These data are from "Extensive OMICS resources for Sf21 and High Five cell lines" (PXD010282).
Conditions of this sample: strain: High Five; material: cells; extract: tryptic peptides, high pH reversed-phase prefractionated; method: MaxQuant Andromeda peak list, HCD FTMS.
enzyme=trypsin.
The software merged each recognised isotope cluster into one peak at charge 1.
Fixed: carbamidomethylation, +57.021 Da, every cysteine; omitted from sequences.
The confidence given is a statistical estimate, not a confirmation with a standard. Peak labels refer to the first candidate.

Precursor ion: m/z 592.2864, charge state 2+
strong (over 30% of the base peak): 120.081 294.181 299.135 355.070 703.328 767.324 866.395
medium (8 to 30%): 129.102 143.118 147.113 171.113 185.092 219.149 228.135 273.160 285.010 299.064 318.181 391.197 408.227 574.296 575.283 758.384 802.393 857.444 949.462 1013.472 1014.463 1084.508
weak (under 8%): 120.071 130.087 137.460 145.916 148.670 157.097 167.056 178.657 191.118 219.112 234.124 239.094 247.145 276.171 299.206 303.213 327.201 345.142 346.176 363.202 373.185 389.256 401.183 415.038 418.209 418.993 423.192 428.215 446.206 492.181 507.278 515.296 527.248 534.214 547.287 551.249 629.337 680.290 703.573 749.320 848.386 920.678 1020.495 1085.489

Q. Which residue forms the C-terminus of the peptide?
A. Lysine [K].

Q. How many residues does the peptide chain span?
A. The peptide is 10 residues long.

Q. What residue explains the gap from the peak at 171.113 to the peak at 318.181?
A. The gap is 147.068, which matches phenylalanine (F), residue mass 147.068.

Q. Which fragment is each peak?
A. 147.113 = y1 +K | 423.192 = y3 +M[Oxidation]E | 551.249 = y4 +Q | 680.290 = y5 +E | 767.324 = y6 +S | 866.395 = y7 +V | 1013.472 = y8 +F | 1084.508 = y9 +A | 171.113 = b2 +VA | 318.181 = b3 +F | 129.102 = y1-H2O | 130.087 = y1-NH3 | 703.328 = y6-CH4SO | 749.320 = y6-H2O | 802.393 = y7-CH4SO | 848.386 = y7-H2O | 949.462 = y8-CH4SO | 1020.495 = y9-CH4SO | 143.118 = a2 | 191.118 = int AF-CO | 219.112 = int AF | 219.149 = int FV-CO | 247.145 = int FV | 345.142 = int SEQ | 120.081 = immonium F

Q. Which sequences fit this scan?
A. VAFVSEQM[Oxidation]EK, 99%